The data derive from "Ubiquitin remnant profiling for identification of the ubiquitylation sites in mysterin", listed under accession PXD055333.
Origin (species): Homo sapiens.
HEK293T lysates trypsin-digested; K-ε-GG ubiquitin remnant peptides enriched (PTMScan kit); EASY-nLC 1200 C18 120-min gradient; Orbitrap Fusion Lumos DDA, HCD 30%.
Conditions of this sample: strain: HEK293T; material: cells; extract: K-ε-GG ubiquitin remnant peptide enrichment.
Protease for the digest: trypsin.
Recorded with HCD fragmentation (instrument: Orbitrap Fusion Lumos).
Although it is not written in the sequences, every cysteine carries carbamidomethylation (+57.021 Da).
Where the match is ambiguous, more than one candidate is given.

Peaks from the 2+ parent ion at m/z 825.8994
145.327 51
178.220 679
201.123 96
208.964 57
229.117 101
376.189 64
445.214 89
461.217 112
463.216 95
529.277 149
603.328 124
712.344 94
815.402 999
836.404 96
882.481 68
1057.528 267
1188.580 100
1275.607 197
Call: DLFSMK(gg)PDQSNVR - 99%
Modifications: a diglycine remnant of ubiquitin on K6; Chemical formula: C69H111N21O24S; Monoisotopic mass: 1649.7832 Da; Error: +0.7 ppm; Explained intensity: 72%; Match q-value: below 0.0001; Taxon: Homo sapiens; Stretches of unproven order: D1-L2, P7-D8, Q9-R13
Fragment ions: 201.12 is a2, 229.12 is b2, 376.19 is b3, 445.21 is b4-H2O, 461.22 is int SMK(gg), 463.22 is b4, 529.28 is y8^2, 603.33 is y5, 815.40 is y7, 836.40 is b6, 1057.53 is y8, 1188.58 is y9, 1275.61 is y10